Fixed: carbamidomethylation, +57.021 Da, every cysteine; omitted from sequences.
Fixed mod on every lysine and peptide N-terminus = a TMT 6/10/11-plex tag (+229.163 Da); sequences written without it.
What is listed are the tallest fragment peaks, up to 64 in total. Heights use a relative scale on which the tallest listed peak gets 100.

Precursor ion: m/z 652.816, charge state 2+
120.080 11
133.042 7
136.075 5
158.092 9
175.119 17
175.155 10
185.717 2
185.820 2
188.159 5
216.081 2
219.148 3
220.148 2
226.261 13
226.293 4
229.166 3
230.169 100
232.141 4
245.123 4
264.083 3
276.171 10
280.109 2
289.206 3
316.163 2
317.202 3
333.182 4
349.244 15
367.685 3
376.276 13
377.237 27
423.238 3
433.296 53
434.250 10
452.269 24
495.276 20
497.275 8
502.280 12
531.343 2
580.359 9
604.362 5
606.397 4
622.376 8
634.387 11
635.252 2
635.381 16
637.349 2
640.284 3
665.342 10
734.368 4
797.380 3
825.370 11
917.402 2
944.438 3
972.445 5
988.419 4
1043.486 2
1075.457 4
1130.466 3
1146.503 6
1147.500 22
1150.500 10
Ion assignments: 175.119 -> y1 +R, 333.182 -> y3 +AS, 640.284 -> y5 +CF, 917.402 -> y7 +NY, 988.419 -> y8 +A, 317.202 -> b1 +S, 502.280 -> b3 +AN, 665.342 -> b4 +Y, 825.370 -> b5 +C, 972.445 -> b6 +F, 1043.486 -> b7 +A, 158.092 -> y1-NH3, 245.123 -> y2-NH3, 316.163 -> y3-NH3, 289.206 -> a1, 637.349 -> a4, 797.380 -> a5, 120.080 -> F immonium, 133.042 -> C(cam) immonium, 136.075 -> Y immonium, 230.169 -> whole tag
Peptide call: SANYCFASR
Match confidence: confident
Mods: only the fixed ones | Intensity explained: 38% | Cleavages seen: 8 of 8 | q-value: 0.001 | Taxon: Homo sapiens | Neutral mass: 1303.617 Da

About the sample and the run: Source species: Homo sapiens. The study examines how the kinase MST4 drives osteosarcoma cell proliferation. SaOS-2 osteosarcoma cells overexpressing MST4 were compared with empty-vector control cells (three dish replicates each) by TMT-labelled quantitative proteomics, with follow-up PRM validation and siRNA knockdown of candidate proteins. The sample: strain: SaOS-2; material: osteosarcoma cells; tmt mix: MST4 overexpression and empty vector control, three replicates each. Enzyme used for proteolysis: trypsin. Instrument used: Orbitrap Fusion. Fragmentation used: HCD.